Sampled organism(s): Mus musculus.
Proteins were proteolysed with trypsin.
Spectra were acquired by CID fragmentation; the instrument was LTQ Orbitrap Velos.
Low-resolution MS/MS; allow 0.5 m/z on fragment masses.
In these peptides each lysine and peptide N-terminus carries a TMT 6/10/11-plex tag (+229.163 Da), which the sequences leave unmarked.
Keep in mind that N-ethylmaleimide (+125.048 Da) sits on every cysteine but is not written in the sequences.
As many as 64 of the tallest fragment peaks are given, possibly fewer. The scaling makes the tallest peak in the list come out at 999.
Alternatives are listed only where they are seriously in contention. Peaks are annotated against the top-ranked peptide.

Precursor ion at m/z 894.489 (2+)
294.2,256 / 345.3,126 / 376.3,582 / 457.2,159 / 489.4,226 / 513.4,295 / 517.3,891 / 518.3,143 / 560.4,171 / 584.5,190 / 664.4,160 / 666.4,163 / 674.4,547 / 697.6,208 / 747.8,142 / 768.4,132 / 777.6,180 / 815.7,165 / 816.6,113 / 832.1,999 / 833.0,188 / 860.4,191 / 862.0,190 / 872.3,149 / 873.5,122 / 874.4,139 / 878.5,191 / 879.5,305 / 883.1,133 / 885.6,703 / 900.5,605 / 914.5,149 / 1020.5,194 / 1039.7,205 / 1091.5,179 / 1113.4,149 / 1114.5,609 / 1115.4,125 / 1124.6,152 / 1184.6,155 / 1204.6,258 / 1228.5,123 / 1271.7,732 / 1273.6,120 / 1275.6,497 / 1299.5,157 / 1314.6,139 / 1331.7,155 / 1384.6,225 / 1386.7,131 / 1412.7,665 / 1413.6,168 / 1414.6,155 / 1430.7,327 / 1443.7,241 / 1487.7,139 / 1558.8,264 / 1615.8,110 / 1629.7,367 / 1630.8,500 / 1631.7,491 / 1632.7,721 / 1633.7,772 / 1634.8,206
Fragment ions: 376.3 [y_1 +K], 489.4 [y_2 +L], 560.4 [y_3 +A], 1314.6 [y_9], 872.3 [b_5], 1113.4 [b_7 +QL], 1228.5 [b_8 +D], 1299.5 [b_9 +A], 1412.7 [b_10 +L], 674.4 [a_3], 885.6 [parent-H2O^2+], 1413.6 [b_10 iso1]
Peptide candidates:
1. EDCGLQLDALK (90%)
Modifications: only the fixed ones
Calculated mass: 1786.9541 Da
Cleavages seen: 6 of 10
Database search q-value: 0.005
Protein match: CD177 antigen (Cd177, Q8R2S8)
Location: 391-401
Observed mass: 1786.963 Da
Order not shown by the fragments: E1-D2, C3-L5, Q6-L7